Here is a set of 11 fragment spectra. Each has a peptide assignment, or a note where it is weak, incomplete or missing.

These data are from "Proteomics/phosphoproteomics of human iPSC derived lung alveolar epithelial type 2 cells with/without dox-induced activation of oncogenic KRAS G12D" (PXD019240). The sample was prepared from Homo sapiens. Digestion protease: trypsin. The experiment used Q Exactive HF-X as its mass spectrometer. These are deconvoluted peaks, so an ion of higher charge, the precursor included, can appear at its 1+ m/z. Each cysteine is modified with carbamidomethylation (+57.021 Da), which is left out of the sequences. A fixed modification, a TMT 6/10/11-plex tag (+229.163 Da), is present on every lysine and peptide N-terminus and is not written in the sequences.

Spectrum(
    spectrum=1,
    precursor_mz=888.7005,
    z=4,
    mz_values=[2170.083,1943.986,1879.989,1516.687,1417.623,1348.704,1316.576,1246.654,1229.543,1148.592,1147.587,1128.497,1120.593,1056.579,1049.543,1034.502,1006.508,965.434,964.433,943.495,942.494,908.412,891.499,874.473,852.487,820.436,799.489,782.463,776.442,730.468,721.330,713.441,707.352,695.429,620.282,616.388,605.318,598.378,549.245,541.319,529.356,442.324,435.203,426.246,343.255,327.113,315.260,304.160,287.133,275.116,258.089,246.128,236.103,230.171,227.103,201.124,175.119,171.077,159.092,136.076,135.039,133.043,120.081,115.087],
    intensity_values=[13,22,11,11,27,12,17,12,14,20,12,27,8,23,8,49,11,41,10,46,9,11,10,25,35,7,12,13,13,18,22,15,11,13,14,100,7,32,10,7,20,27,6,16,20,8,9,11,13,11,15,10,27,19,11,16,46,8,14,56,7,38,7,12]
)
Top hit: IM(+15.99)DPYKASYGVEDPEYAVTQLAQTTMR
How sure: strong, 90%
Modified residues: oxidation on M2 | Bonds covered: 8 of 26 | Measured neutral mass: 3550.773 Da | Residues the ladder does not order: M2-D3, P4-D13, P14-E15, Y16-V18, T19-Q20, A22-M26
Assigned peaks: 136.076 = imm. Y; 175.119 = y1+; 230.171 = tag ion; 315.260 = a1+; 343.255 = b1+; 541.319 = b3-CH4SO+; 605.318 = b3+; 707.352 = y6+; 820.436 = y7+; 1049.543 = y9+; 1879.989 = b13-CH4SO+; 1943.986 = b13+; 2170.083 = b15+

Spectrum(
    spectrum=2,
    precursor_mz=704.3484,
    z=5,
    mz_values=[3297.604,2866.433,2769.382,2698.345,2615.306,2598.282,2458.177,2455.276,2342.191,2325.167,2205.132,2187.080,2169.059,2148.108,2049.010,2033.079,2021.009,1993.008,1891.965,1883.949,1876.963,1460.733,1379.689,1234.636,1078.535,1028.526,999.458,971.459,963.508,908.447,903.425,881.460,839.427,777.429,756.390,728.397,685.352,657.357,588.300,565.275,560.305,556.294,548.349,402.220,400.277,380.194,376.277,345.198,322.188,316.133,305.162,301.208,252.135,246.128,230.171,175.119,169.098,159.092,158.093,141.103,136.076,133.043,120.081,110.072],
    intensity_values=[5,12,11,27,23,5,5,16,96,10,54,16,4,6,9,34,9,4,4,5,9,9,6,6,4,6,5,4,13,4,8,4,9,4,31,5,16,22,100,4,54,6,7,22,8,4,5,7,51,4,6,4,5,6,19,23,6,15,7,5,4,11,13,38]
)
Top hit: DGWPAM(+15.99)CIHGDKSQPERDWVLNEFR
How sure: very strong, 99%
Modified residues: oxidation on M6 | Bonds covered: 19 of 24 | Measured neutral mass: 3516.706 Da | Residues the ladder does not order: K12-Q14, P15-E16, V20-L21, N22-E23
Assigned peaks: 110.072 = imm. H; 120.081 = imm. F; 133.043 = imm. C(cam); 141.103 = int PA-CO; 158.093 = y1-NH3+; 159.092 = imm. W; 169.098 = int PA; 175.119 = y1+; 230.171 = tag ion; 305.162 = y2-NH3+; 316.133 = int PAM(+15.99); 322.188 = y2+; 345.198 = b1+; 402.220 = b2+; 560.305 = a3+; 565.275 = y4+; 588.300 = b3+; 657.357 = a4+; 685.352 = b4+; 728.397 = a5+; 756.390 = b5+; 777.429 = y6+; 839.427 = b6-CH4SO+; 903.425 = b6+; 963.508 = y7+; 999.458 = b7-CH4SO+; 1078.535 = y8+; 1234.636 = y9+; 1460.733 = y11+; 2033.079 = y14+; 2148.108 = y15+; 2205.132 = y16+; 2325.167 = y17-NH3+; 2342.191 = y17+; 2455.276 = y18+; 2598.282 = y19-NH3+; 2615.306 = y19+; 2698.345 = y20-CH4SO+; 2769.382 = y21-CH4SO+; 2866.433 = y22-CH4SO+

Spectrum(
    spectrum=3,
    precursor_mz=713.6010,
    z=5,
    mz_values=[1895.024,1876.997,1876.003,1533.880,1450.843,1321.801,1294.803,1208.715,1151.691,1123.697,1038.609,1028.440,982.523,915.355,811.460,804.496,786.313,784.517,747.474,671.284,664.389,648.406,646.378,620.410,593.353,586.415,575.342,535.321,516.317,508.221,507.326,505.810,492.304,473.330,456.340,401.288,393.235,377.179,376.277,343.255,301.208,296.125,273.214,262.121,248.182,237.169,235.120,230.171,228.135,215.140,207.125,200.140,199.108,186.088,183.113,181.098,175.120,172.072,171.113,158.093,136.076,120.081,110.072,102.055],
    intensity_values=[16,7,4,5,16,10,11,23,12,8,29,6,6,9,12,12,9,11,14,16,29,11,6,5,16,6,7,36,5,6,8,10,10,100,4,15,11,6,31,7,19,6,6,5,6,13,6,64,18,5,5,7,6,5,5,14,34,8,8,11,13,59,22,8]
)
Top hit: APHLVGPHLGLETGNGGGVINLNAFDPTLPK
How sure: strong, 90%
Modified residues: only the fixed ones | Bonds covered: 14 of 30 | Measured neutral mass: 3562.969 Da | Residues the ladder does not order: P2-H3, P7-H8, T13-D26, P27-T28
Assigned peaks: 102.055 = imm. E; 110.072 = imm. H; 120.081 = imm. F; 158.093 = int NA-CO; 171.113 = int LG; 172.072 = int GN; 181.098 = int PT-H2O; 186.088 = int NA; 199.108 = int PT; 200.140 = int IN-CO; 207.125 = int PH-CO; 215.140 = int TL; 228.135 = int IN; 230.171 = tag ion; 235.120 = int PH; 237.169 = y2++; 273.214 = a1+; 301.208 = b1+; 376.277 = y1+; 473.330 = y2+; 507.326 = a3+; 535.321 = b3+; 586.415 = y3+; 620.410 = a4+; 648.406 = b4+; 747.474 = b5+; 784.517 = y5+; 804.496 = b6+; 1038.609 = b8+; 1123.697 = a9+; 1151.691 = b9+; 1208.715 = b10+; 1321.801 = b11+; 1450.843 = b12+; 1533.880 = b13-H2O+; 1876.003 = b18-H2O+; 1876.997 = b18-NH3+

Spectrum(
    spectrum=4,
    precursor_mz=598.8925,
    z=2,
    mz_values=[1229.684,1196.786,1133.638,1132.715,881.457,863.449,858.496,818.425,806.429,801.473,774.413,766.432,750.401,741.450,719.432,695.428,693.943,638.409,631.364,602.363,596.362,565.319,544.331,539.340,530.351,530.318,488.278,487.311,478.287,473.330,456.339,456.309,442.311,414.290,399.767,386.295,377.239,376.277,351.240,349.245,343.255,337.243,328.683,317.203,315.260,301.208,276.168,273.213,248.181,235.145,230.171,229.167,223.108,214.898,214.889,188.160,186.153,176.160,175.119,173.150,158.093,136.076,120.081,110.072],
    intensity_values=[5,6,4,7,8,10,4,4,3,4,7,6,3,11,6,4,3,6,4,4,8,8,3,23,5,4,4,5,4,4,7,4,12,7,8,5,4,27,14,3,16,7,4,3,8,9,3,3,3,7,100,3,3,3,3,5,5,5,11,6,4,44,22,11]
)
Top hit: ILPNGPK
How sure: strong, 90%
Modified residues: only the fixed ones | Bonds covered: 5 of 6 | Measured neutral mass: 1195.770 Da | Residues the ladder does not order: P3-N4
Assigned peaks: 230.171 = tag ion; 315.260 = a1+; 343.255 = b1+; 376.277 = y1+; 456.339 = b2+; 473.330 = y2+; 530.351 = y3+; 741.450 = y5+; 1196.786 = prec+

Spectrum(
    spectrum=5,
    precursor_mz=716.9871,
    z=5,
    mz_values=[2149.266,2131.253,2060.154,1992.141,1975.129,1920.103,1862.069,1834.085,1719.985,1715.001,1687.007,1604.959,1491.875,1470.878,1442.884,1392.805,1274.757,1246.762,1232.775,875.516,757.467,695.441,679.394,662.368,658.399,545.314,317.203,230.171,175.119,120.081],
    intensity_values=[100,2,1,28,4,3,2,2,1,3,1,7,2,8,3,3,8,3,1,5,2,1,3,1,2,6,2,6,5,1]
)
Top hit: FTLTQSEADADILFNFSHFKDYRK
How sure: weak, 60%
Measured neutral mass: 3579.899 Da
Assigned peaks: 120.081 = imm. F; 230.171 = tag ion; 695.441 = y3+; 2060.154 = y12+

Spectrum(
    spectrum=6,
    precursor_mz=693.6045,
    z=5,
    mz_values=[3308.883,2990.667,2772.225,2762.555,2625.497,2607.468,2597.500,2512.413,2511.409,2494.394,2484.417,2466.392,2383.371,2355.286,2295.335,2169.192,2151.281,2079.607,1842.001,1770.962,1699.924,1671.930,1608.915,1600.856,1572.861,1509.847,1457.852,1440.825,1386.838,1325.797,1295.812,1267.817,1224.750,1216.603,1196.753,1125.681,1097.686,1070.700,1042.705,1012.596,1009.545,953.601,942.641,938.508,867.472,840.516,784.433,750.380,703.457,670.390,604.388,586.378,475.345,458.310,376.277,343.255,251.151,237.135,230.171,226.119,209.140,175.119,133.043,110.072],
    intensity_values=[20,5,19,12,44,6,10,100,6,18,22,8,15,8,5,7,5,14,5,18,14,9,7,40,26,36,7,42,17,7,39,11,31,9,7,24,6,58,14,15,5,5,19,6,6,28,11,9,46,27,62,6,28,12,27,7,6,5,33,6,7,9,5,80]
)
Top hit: IIKEQPQPSGKQESGSEIHVEVK
How sure: very strong, 99%
Modified residues: only the fixed ones | Bonds covered: 12 of 22 | Measured neutral mass: 3462.986 Da | Residues the ladder does not order: I2-E4, P6-Q7, P8-E13, S14-G15, S16-E17
Assigned peaks: 110.072 = imm. H; 230.171 = tag ion; 343.255 = b1+; 376.277 = y1+; 475.345 = y2+; 586.378 = y3-H2O+; 604.388 = y3+; 703.457 = y4+; 840.516 = y5+; 942.641 = b4+; 953.601 = y6+; 1042.705 = a5+; 1070.700 = b5+; 1267.817 = a7+; 1295.812 = b7+; 2151.281 = b13+; 2169.192 = y16+; 2295.335 = b15+; 2494.394 = b17-NH3+; 2511.409 = b17+; 2607.468 = b18-NH3+; 2990.667 = y21-H2O+

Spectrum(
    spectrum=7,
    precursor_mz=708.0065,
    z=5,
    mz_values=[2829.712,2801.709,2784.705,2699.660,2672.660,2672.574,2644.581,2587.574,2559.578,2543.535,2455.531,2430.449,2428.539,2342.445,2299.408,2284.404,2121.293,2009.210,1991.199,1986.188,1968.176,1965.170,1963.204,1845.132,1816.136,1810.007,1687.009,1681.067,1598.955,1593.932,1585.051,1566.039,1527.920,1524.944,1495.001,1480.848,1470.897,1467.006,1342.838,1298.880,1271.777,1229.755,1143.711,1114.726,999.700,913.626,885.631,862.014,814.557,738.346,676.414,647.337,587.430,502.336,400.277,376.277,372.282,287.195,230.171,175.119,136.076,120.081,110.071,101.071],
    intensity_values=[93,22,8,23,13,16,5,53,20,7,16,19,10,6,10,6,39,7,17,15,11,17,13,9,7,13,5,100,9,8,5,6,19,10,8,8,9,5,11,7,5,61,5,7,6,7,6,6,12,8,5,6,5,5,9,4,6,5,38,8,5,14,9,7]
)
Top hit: VSLLKDDLQGAQSEIEAKQEIQHLR
How sure: very strong, 99%
Modified residues: only the fixed ones | Bonds covered: 11 of 24 | Measured neutral mass: 3534.996 Da | Residues the ladder does not order: V1-K5, S13-E14, E16-L24
Assigned peaks: 101.071 = imm. Q; 110.071 = imm. H; 175.119 = y1+; 230.171 = tag ion; 999.700 = b5+; 1114.726 = b6+; 1229.755 = b7+; 1342.838 = b8+; 1470.897 = b9+; 1480.848 = y10+; 1527.920 = b10+; 1593.932 = y11+; 1598.955 = b11+; 1810.007 = y13+

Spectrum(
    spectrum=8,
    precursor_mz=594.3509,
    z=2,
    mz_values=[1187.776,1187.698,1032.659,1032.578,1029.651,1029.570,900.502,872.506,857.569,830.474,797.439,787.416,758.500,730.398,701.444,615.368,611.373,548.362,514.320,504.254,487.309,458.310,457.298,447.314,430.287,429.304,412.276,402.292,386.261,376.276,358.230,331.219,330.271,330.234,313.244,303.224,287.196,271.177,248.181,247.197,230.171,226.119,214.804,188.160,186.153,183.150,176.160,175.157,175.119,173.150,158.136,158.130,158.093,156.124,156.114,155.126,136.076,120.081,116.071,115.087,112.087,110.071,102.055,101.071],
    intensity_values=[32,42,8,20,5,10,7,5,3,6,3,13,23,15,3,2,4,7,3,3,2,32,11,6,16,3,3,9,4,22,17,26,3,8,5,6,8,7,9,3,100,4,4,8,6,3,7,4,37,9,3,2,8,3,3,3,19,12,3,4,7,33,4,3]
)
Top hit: QVGTDGLLR
How sure: very strong, 99%
Modified residues: only the fixed ones | Bonds covered: 8 of 8 | Measured neutral mass: 1186.687 Da | Residues the ladder does not order: none
Assigned peaks: 101.071 = imm. Q; 112.087 = imm. R-NH3; 158.093 = y1-NH3+; 175.119 = y1+; 230.171 = tag ion; 271.177 = y2-NH3+; 330.234 = a1+; 358.230 = b1+; 429.304 = a2+; 457.298 = b2+; 458.310 = y4+; 514.320 = b3+; 615.368 = b4+; 730.398 = b5+; 787.416 = b6+; 830.474 = y8+; 872.506 = a7+; 900.502 = b7+; 1187.698 = prec+

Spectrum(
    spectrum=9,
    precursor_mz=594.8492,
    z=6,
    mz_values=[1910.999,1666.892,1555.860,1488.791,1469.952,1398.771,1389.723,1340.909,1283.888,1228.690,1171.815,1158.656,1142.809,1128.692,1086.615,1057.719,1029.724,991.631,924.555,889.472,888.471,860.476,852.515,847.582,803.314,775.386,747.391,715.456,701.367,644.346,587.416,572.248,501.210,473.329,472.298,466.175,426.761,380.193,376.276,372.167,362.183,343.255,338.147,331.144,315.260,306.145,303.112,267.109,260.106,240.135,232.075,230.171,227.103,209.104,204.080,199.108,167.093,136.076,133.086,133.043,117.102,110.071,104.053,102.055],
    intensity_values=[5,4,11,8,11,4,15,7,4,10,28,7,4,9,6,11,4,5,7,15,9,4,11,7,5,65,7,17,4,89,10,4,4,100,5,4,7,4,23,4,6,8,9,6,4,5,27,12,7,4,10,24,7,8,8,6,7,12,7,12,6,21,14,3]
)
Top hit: FLKPLLIGELAPEEPSQDHGKNSK
How sure: strong, 90%
Modified residues: only the fixed ones | Bonds covered: 10 of 23 | Measured neutral mass: 3563.052 Da | Residues the ladder does not order: F1-K3, P4-L5, L10-A11, P12-E14, P15-D18, G20-S23
Assigned peaks: 102.055 = imm. E; 110.071 = imm. H; 230.171 = tag ion; 376.276 = y1+; 847.582 = b3+; 991.631 = y5+; 1029.724 = a5+; 1057.719 = b5+; 1128.692 = y6+; 1283.888 = b7+; 1340.909 = b8+; 1469.952 = b9+; 1555.860 = y10+; 1666.892 = y11-H2O+; 1910.999 = y13+

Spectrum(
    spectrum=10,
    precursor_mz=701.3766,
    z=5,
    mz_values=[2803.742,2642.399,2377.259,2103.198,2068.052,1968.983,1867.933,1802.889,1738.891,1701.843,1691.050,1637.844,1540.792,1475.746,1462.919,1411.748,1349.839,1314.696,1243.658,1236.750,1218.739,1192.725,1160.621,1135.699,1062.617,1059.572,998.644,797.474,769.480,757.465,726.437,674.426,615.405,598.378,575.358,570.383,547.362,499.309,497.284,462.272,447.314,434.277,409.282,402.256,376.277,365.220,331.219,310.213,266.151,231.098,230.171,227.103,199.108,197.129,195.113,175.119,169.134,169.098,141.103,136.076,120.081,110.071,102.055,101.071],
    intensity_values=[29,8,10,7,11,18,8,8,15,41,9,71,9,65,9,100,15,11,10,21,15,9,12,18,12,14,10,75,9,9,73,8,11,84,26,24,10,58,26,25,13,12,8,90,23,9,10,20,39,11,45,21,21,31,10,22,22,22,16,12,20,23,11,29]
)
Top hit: TAPVQAPPAPVIVTETPEPAM(+15.99)TSGVYRPPGAR
How sure: strong, 90%
Modified residues: oxidation on M21 | Bonds covered: 14 of 31 | Measured neutral mass: 3501.847 Da | Residues the ladder does not order: P7-A9, P10-E15, P17-E18, P19-M21, S23-R27, P28-A31
Assigned peaks: 101.071 = imm. Q; 102.055 = imm. E; 136.076 = imm. Y; 175.119 = y1+; 230.171 = tag ion; 266.151 = int APP; 310.213 = int PVI; 331.219 = b1+; 365.220 = int PAPV; 402.256 = b2+; 409.282 = int PVIV; 462.272 = int PPAPV; 497.284 = y5+; 499.309 = b3+; 570.383 = a4+; 575.358 = int PPAPVI; 598.378 = b4+; 726.437 = b5+; 769.480 = a6+; 797.474 = b6+; 1059.572 = y10+; 1062.617 = b9+; 1160.621 = y11+; 1243.658 = y12-CH4SO+; 1314.696 = y13-CH4SO+; 1411.748 = y14-CH4SO+; 1475.746 = y14+; 1540.792 = y15-CH4SO+; 1637.844 = y16-CH4SO+; 1701.843 = y16+; 1738.891 = y17-CH4SO+; 1802.889 = y17+; 1867.933 = y18-CH4SO+; 1968.983 = y19-CH4SO+; 2068.052 = y20-CH4SO+; 2377.259 = y23-CH4SO+; 2642.399 = y26-CH4SO+

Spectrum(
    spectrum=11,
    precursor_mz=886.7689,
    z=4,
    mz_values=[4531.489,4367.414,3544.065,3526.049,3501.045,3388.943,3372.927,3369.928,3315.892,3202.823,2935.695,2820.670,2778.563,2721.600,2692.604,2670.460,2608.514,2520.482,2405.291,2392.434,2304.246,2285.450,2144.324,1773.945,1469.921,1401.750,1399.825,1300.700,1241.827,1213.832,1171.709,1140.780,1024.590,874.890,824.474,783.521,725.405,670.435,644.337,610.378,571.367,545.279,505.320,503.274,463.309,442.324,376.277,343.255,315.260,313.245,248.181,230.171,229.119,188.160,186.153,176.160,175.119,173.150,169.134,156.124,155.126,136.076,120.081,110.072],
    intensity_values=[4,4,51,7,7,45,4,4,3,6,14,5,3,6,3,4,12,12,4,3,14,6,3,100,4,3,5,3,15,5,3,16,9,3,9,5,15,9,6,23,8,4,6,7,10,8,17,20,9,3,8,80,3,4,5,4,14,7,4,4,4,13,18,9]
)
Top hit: LVEVIKTPMTSQKTFESLVDFSK
How sure: very strong, 99%
Modified residues: only the fixed ones | Bonds covered: 16 of 22 | Measured neutral mass: 3543.046 Da | Residues the ladder does not order: P8-M9, T10-K13, F15-E16, S17-L18
Assigned peaks: 120.081 = imm. F; 230.171 = tag ion; 315.260 = a1+; 343.255 = b1+; 376.277 = y1+; 442.324 = b2+; 463.309 = y2+; 571.367 = b3+; 610.378 = y3+; 670.435 = b4+; 725.405 = y4+; 783.521 = b5+; 824.474 = y5+; 1024.590 = y7+; 1140.780 = b6+; 1213.832 = a7+; 1241.827 = b7+; 1300.700 = y9+; 1401.750 = y10+; 1469.921 = b9+; 2520.482 = b16+; 3544.065 = prec+